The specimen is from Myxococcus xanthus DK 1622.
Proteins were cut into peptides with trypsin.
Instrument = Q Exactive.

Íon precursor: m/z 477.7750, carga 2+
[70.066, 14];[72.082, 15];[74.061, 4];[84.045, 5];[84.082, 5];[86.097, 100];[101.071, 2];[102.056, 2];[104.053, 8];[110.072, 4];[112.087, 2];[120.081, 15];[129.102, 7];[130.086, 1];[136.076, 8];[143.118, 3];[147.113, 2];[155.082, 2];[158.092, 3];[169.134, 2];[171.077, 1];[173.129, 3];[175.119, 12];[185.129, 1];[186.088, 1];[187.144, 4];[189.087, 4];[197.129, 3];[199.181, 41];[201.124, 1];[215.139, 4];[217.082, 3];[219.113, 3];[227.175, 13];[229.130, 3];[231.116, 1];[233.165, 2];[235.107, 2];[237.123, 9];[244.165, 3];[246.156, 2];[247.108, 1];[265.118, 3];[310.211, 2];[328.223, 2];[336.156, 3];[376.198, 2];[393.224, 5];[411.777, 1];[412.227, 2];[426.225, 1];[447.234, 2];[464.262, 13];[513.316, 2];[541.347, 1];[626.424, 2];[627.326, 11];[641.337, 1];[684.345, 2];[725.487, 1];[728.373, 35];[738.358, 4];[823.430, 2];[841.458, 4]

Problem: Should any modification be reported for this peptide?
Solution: No reportable modification.

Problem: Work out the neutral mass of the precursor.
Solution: The m/z less the proton mass (1.00728), all multiplied by 2, is 953.535 Da.

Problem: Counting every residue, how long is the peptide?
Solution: 8 amino acid residues.

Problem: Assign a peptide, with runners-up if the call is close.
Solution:
  LLTYAFAR | 99%

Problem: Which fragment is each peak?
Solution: 74.061 -> imm T; 86.097 -> imm L/I; 112.087 -> imm R-NH3; 120.081 -> imm F; 136.076 -> imm Y; 158.092 -> y1-NH3; 175.119 -> y1; 187.144 -> internal LT-CO; 197.129 -> internal LT-H2O; 199.181 -> a2; 215.139 -> internal LT; 219.113 -> internal AF; 227.175 -> b2; 229.130 -> y2-NH3; 235.107 -> internal YA; 237.123 -> internal TY-CO; 246.156 -> y2; 247.108 -> internal TY-H2O; 265.118 -> internal TY; 310.211 -> b3-H2O; 328.223 -> b3; 336.156 -> internal TYA; 376.198 -> y3-NH3; 393.224 -> y3; 412.227 -> y7-H2O(2+); 447.234 -> y4-NH3; 464.262 -> y4; 627.326 -> y5; 728.373 -> y6; 841.458 -> y7